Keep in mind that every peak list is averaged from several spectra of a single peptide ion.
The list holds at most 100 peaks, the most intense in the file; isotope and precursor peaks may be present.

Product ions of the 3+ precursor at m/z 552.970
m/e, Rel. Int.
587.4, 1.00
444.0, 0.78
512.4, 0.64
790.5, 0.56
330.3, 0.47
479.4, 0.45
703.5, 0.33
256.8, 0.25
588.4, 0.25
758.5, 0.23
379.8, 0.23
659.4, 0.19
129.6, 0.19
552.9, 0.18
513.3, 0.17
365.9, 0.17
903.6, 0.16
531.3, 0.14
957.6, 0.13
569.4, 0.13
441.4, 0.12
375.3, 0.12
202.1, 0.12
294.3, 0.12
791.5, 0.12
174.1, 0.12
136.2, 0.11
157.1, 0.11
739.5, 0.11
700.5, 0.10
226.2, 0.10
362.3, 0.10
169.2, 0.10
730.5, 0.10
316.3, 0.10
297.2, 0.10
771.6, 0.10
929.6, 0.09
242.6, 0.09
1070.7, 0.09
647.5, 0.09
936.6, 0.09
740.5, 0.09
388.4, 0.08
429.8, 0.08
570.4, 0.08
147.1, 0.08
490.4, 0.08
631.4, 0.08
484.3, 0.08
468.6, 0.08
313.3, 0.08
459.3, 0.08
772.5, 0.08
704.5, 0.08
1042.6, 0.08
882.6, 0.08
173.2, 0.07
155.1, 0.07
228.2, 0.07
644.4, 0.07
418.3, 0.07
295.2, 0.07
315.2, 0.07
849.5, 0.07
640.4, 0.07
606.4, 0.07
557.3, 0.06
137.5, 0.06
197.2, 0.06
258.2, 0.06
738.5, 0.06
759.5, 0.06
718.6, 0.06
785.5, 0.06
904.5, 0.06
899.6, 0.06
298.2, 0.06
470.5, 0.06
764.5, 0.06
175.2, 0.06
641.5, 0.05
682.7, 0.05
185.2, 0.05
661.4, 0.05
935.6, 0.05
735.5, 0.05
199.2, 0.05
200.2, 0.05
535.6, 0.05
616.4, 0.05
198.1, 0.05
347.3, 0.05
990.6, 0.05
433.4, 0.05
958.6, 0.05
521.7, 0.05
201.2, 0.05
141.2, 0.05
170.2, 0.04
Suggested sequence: RAFHFVQAIPGASQK
Confidence: confident
Mods: none
Elemental formula: C76H117N23O19
Explained intensity: 51%
Order taken from the database: R1-A2, S13-Q14
Peak assignments:
mz,ion
147.1,y1
228.2,b2
256.8,b4²⁺
258.2,y2-NH3
294.3,y6²⁺
330.3,b5²⁺
347.3,a3
362.3,y3
375.3,b3
379.8,b6²⁺
433.4,y4
441.4,y9-H2O²⁺
444.0,b7²⁺
479.4,b8²⁺
490.4,y5
512.4,b4
513.3,b4 13C
569.4,y6-H2O
587.4,y6
588.4,y6 13C
631.4,a5
659.4,b5
700.5,y7
730.5,a6
758.5,b6
759.5,b6 13C
771.6,y8
882.6,y9-NH3
899.6,y9
957.6,b8
958.6,b8 13C
1070.7,b9

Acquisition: Species sampled: Zea mays. The peptide ions were fragmented by HCD. Fragment tolerance: 0.5 m/z.